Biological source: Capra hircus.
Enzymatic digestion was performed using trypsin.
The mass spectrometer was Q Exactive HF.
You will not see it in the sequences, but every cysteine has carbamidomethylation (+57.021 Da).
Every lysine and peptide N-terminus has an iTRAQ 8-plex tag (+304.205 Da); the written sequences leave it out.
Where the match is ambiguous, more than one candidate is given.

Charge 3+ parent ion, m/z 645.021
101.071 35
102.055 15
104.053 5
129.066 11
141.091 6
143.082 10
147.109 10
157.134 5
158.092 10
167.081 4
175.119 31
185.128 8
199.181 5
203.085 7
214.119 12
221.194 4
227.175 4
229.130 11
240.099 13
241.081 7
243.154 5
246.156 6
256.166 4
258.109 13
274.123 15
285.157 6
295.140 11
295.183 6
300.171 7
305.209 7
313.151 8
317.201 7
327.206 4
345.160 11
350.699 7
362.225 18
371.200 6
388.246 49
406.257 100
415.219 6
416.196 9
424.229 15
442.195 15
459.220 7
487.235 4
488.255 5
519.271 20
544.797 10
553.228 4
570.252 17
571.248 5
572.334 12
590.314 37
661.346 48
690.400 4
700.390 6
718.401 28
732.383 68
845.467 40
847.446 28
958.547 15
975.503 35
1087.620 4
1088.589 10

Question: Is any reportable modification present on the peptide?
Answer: Negative.

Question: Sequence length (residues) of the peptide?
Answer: Residues: 16.

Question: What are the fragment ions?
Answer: 175.12 -> y1 +R, 246.16 -> y2 +A, 519.27 -> y5 +MAA, 661.35 -> y7 +AA, 732.38 -> y8 +A, 845.47 -> y9 +L, 958.55 -> y10 +L, 406.26 -> b1 +T, 718.40 -> b4 +PSQ, 847.45 -> b5 +E, 975.50 -> b6 +Q, 1088.59 -> b7 +L, 158.09 -> y1-NH3, 229.13 -> y2-NH3, 371.20 -> y4-NH3, 572.33 -> b3-H2O, 700.39 -> b4-H2O, 143.08 -> AA internal, 157.13 -> LA-CO internal, 185.13 -> LA internal, 199.18 -> LL-CO internal, 203.09 -> AM internal, 214.12 -> AAA internal, 227.18 -> LL internal, 240.10 -> QE-H2O internal, 256.17 -> LAA internal, 258.11 -> QE internal, 274.12 -> AAM internal, 295.14 -> PSQ-H2O internal, 313.15 -> PSQ internal, 345.16 -> AAAM internal, 442.20 -> PSQE internal, 570.25 -> PSQEQ internal, 101.07 -> imm. Q, 102.06 -> imm. E, 104.05 -> imm. M

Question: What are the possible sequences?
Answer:
* TPSQEQLLAAAMAAAR (prob. 99%)

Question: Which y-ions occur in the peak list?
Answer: y1, y2, y5, y7, y8, y9 and y10.

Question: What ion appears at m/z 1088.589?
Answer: For m/z 1088.589, the assignment is b7: the first 7 residues (TPSQEQL), charge 1+.

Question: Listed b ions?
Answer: b1, b4, b5, b6 and b7.